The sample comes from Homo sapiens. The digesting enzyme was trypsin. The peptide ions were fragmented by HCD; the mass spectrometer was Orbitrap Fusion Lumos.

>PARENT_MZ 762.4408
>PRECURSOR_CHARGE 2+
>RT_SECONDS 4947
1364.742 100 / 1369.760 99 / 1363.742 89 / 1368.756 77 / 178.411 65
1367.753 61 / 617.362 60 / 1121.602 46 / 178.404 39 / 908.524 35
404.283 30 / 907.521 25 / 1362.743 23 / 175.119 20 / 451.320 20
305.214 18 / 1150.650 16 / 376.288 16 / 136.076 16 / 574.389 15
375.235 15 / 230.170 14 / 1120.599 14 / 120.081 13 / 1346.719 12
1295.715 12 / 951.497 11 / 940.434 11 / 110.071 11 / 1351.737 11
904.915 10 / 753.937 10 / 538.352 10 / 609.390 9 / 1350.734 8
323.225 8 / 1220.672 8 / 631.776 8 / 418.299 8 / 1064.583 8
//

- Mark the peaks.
  y1	175.119
y3	375.235
y5	617.362
y10	1120.599
b1	404.283
b3	574.389
b6	907.521
a1	376.288
immonium F	120.081
whole tag	305.214

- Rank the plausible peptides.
  [TMTpro]-VGLFADIEISR (99%)

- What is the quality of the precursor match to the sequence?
  Referenced to the computed m/z of 762.4413, the error is -0.6 ppm.

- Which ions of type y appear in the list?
  y1, y3, y5 and y10.